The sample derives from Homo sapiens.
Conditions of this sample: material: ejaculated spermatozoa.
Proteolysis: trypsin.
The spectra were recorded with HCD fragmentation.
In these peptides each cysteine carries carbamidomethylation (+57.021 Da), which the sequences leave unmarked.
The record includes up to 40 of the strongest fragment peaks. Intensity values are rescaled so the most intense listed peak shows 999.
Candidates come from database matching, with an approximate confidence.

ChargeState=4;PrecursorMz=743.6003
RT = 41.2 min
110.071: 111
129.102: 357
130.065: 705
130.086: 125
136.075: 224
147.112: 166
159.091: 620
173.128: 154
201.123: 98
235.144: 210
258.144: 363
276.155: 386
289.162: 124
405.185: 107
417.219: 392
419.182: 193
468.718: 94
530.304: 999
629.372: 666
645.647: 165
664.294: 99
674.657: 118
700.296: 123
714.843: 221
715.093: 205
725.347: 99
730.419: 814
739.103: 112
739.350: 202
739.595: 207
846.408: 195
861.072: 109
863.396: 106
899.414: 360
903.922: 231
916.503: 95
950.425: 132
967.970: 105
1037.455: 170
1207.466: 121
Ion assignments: immonium H 110.071; y1-H2O 129.102; y1-NH3 130.086; y1 147.112; y2-H2O 258.144; y2 276.155; b7++ 419.182; b8++ 468.718; b16+++ 645.647; y5 664.294; b17+++ 674.657; b6 700.296; y24++++ 714.843; y24++++ isotope 715.093; b12++ 725.347; precursor-H2O++++ 739.103; precursor-NH3++++ 739.350; precursor-NH3++++ isotope 739.595; b14++ 846.408; b22+++ 861.072; y7 863.396; b23+++ 899.414; b15++ 903.922; y8 950.425; b16++ 967.970; y9 1037.455
Peptide candidates: {"DNRDAQHVLERDLEDKSSAQCIDEK": "firm"}
Modifications: only the fixed ones | Calculated mass: 2970.3737 Da | Bonds covered: 14 of 24 | Protein match: Tektin-5 (TEKT5, Q96M29) | Protein positions: 241-265 | Observed mass: 2970.372 Da | Order not fixed by the main ion series: N2-Q6, L9-D12, L13-E14, A19-Q20, C21-I22